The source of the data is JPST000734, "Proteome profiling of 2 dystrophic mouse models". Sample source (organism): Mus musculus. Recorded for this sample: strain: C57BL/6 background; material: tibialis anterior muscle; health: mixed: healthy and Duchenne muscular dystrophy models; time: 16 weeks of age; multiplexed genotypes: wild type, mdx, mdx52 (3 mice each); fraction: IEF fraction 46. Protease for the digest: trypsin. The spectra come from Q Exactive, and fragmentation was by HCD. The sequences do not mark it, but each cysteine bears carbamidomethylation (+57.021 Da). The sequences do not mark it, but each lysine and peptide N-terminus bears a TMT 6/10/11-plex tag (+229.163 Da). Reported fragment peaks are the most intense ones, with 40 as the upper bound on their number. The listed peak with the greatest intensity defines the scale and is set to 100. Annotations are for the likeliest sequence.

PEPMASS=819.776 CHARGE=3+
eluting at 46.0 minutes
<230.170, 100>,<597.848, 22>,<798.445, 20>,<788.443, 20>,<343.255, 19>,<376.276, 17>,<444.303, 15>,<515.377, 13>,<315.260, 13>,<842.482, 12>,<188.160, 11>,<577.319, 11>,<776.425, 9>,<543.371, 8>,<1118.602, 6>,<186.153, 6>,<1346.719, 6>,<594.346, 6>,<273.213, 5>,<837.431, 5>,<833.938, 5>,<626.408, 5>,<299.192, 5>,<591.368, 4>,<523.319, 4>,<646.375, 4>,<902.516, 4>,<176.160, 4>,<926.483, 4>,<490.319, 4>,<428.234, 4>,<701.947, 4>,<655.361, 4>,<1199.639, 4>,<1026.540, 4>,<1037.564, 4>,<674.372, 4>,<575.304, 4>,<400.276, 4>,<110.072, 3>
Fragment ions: 376.276 (y1 +K), 594.346 (y2 +W[+31.9898]), 837.431 (y4 +NE), 597.848 (y5^2+ +K), 655.361 (y6^2+ +D), 776.425 (y8^2+ +LE), 833.938 (y9^2+ +D), 343.255 (b1 +L), 444.303 (b2 +T), 543.371 (b3 +V), 577.319 (y2-17), 626.408 (b4-64), 842.482 (b6-64), 1199.639 (b9-64), 315.260 (a1), 515.377 (a3), 798.445 (precursor-64^3+), 230.170 (tag ion)
Top candidate: LTVM[+15.9949]TDLEDKNEW[+31.9898]K (high, 90%)
Mods: oxidation on M4 and dioxidation on W13; Chemical formula: C99[13C]12H180N21[15N]3O35S; Backbone bonds with an ion: 10 of 13; Taxon: Mus musculus; Stretches of unproven order: M4-T5, L7-E8, N11-E12